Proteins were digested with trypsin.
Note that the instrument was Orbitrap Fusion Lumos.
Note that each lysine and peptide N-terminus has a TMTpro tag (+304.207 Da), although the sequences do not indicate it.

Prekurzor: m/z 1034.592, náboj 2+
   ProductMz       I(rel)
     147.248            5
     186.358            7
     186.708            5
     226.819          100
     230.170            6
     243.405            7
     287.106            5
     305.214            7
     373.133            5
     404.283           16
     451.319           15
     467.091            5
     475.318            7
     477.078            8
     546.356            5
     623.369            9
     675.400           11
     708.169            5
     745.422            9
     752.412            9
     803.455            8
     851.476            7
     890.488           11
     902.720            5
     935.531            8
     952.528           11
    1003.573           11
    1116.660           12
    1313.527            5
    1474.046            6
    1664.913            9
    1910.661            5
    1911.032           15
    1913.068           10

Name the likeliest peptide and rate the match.
  VAAEQSLITVEGDK 0.99

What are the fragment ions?
305.214 tag ion, 404.283 b1, 451.319 y1, 475.318 b2, 546.356 b3, 623.369 y3, 675.400 b4, 752.412 y4, 803.455 b5, 851.476 y5, 890.488 b6, 952.528 y6, 1003.573 b7, 1116.660 b8, 1664.913 y13

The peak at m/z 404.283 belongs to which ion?
The signal at m/z 404.283 corresponds to b1, namely the first residue (V), charge 1+.

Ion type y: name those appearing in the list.
y1, y3, y4, y5, y6 and y13.

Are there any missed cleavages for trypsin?
Zero missed sites.